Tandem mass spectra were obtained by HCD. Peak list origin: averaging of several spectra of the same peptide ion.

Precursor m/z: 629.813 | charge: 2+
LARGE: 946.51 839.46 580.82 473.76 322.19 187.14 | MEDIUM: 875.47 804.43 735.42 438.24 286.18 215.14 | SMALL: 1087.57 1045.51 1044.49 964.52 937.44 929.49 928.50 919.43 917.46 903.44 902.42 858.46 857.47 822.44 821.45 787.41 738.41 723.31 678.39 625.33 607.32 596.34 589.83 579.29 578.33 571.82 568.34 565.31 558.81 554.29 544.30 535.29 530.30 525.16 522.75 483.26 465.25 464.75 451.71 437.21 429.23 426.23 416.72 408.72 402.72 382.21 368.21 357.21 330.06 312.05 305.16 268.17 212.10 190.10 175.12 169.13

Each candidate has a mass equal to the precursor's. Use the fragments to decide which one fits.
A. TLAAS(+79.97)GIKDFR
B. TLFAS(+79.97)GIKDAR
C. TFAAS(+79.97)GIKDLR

Candidate A: TLAAS(+79.97)GIKDFR. Match counts for b and y ions: 16 for A, 5 for B and 2 for C.

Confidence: 99%
Explained peaks: 175.12 [y1] | 187.14 [a2] | 215.14 [b2] | 268.17 [b3-H2O] | 286.18 [b3] | 305.16 [y2-NH3] | 322.19 [y2] | 357.21 [b4] | 368.21 [y6(2+)] | 402.72 [y7-H3PO4(2+)] | 426.23 [b5-H3PO4] | 437.21 [y3] | 438.24 [y8-H3PO4(2+)] | 451.71 [y7(2+)] | 473.76 [y9-H3PO4(2+)] | 483.26 [b6-H3PO4] | 522.75 [y9(2+)] | 530.30 [y10-H3PO4(2+)] | 565.31 [y4] | 579.29 [y10(2+)] | 580.82 [precursor-H3PO4(2+)] | 596.34 [b7-H3PO4] | 678.39 [y5] | 735.42 [y6] | 804.43 [y7-H3PO4] | 839.46 [b9-H3PO4] | 875.47 [y8-H3PO4] | 902.42 [y7] | 919.43 [b9-H2O] | 937.44 [b9] | 946.51 [y9-H3PO4] | 1044.49 [y9] | 1045.51 [y9 iso1]